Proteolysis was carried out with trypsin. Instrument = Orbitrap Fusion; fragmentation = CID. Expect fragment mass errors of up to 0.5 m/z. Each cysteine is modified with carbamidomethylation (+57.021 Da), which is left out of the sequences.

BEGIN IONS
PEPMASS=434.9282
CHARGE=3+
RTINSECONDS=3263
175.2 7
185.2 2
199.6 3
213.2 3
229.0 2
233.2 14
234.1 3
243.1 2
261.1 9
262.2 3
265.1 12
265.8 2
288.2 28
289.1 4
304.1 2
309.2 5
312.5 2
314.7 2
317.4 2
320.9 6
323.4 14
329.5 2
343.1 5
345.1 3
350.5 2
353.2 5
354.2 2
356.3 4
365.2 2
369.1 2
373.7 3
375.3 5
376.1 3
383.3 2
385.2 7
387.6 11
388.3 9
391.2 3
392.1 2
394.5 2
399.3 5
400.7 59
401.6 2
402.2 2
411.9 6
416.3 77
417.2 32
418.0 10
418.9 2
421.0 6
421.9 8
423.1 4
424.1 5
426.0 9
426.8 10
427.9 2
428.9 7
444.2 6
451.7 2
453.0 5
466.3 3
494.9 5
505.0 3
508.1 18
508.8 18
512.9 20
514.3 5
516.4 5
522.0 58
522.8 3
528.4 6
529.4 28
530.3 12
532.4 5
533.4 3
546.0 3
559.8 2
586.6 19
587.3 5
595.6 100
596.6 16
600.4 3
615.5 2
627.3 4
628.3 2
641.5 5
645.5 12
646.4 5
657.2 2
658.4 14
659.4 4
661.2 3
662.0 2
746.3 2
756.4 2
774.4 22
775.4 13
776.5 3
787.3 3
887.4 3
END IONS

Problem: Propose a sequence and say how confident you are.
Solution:
1. LFRVEELQLR [99%]

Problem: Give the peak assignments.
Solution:
175.2  y1
288.2  y2
416.3  y3
529.4  y4
658.4  y5
522.0  y8 2+
595.6  y9 2+
261.1  b2
516.4  b4
645.5  b5
323.4  b5 2+
774.4  b6
387.6  b6 2+
887.4  b7
512.9  y8-H2O 2+
586.6  y9-H2O 2+
233.2  a2
530.3  y4 iso1
646.4  b5 iso1
659.4  y5 iso1
775.4  b6 iso1

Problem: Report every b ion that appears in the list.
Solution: b2, b4, b5, b6 and b7.

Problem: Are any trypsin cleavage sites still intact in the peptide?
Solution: The enzyme failed to cut after R3, giving a count of 1.